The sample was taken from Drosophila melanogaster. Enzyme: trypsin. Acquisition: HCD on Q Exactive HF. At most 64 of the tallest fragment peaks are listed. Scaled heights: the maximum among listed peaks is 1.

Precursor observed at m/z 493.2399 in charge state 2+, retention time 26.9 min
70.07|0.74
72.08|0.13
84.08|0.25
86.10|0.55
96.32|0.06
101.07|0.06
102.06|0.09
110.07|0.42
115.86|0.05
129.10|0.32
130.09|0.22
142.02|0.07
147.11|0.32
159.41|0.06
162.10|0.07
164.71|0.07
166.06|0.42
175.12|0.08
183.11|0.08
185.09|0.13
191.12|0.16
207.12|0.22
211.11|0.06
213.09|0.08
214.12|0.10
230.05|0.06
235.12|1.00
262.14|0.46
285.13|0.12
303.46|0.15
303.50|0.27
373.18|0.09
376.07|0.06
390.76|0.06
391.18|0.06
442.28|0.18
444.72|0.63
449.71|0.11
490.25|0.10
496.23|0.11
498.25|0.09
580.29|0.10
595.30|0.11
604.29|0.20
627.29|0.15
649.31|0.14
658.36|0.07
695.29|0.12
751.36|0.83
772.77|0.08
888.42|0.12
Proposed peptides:
#1 PHFNVEDK (almost certain)
Formula: C44H64N12O14
Precursor error: -1.3 ppm
Intensity explained: 65%
Bonds covered: 7 of 7
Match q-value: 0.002
Protein's organism: Drosophila melanogaster
Residues whose order the peaks leave open: none
Peak annotations:
70.07,imm P
72.08,imm V
84.08,imm K-NH3
102.06,imm E
110.07,imm H
129.10,y1-H2O
130.09,y1-NH3
147.11,y1
207.12,a2
214.12,int. NV
235.12,b2
262.14,y2
285.13,int. HF
373.18,y3-H2O
391.18,y3
444.72,y7(2+)
490.25,y4
496.23,b4
595.30,b5
604.29,y5
751.36,y6
888.42,y7